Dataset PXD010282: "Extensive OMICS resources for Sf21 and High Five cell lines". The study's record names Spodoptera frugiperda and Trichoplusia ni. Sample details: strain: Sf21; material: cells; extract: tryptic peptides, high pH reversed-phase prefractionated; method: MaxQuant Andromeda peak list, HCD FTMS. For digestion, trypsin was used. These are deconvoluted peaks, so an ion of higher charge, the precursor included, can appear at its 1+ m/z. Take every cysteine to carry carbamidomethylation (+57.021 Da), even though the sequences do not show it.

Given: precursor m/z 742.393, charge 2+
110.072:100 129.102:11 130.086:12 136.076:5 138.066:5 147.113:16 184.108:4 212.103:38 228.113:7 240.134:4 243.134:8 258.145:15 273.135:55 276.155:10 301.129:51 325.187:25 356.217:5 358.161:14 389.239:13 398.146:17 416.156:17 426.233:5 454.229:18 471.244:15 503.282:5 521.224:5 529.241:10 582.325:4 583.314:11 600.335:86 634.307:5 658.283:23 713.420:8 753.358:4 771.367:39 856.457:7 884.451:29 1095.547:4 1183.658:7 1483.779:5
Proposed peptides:
1) HYDLELIPNLEK - 99%
Molecular formula: C68H106N16O21
Calculated mass: 1482.7718 Da
Peak assignments: Imm-H (110.072), y5 (600.335), a2 (273.135), b2 (301.129), b6 (771.367), int. PN (212.103), b7 (884.451), int. IPN (325.187), b5 (658.283), int. PNLE (454.229), b3-H2O (398.146), b3 (416.156), y1 (147.113), y2-H2O (258.145), int. DLEL (471.244), int. DLE (358.161), y3 (389.239), y1-NH3 (130.086), y5-NH3 (583.314), y1-H2O (129.102), y2 (276.155), b4 (529.241), y6 (713.420), int. LE (243.134), a7 (856.457), y10 (1183.658), Imm-Y (136.076), y4 (503.282), int. YDLE (521.224), prec (1483.779), int. LEL (356.217), b9 (1095.547), int. PN-CO (184.108), y5-H2O (582.325), b6-H2O (753.358)